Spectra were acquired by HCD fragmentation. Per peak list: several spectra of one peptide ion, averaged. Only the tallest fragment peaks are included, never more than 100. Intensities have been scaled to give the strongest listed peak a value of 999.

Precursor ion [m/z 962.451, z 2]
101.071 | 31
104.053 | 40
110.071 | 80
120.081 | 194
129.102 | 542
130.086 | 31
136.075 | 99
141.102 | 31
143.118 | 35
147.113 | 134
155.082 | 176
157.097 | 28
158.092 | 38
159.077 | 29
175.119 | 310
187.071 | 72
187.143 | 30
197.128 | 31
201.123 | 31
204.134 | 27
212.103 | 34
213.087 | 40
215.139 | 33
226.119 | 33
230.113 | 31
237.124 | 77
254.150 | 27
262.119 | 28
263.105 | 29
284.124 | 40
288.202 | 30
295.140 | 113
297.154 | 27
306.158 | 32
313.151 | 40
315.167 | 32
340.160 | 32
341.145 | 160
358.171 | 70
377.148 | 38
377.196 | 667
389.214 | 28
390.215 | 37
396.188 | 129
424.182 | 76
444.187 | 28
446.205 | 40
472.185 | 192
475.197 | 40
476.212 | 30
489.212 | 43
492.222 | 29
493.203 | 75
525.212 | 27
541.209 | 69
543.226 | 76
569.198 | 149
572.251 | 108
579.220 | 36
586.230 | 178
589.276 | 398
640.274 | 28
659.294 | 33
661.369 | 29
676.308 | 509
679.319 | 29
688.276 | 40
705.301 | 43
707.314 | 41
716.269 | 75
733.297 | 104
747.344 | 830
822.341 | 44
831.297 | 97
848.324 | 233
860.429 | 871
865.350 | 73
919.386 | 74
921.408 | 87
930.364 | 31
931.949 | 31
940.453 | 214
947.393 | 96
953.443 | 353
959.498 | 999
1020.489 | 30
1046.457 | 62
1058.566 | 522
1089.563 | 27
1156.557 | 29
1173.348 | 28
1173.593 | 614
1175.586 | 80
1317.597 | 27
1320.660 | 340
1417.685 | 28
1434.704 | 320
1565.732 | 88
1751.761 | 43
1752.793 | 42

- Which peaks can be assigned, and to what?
  175.119 y1, 306.158 y2, 377.196 y3, 492.222 y4, 589.276 y5, 676.308 y6, 747.344 y7, 860.429 y8, 959.498 y9, 1058.566 y10, 1173.593 y11, 1320.660 y12, 1434.704 y13, 1565.732 y14, 158.092 y1-NH3, 475.197 y4-NH3, 572.251 y5-NH3, 1156.557 y11-NH3, 1417.685 y13-NH3, 341.145 b3-H2O, 472.185 b4-H2O, 586.230 b5-H2O, 733.297 b6-H2O, 848.324 b7-H2O, 947.393 b8-H2O, 1046.457 b9-H2O, 953.443 parent-H2O^2, 159.077 int AS, 187.071 int DA, 213.087 int PD, 262.119 int NF, 263.105 int FD, 284.124 int PDA, 377.148 int NFD, 476.212 int NFDV, 104.053 imm. M, 120.081 imm. F

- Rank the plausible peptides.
  * KGE(+43.99)MNFDVVIASPDAMR, 0.99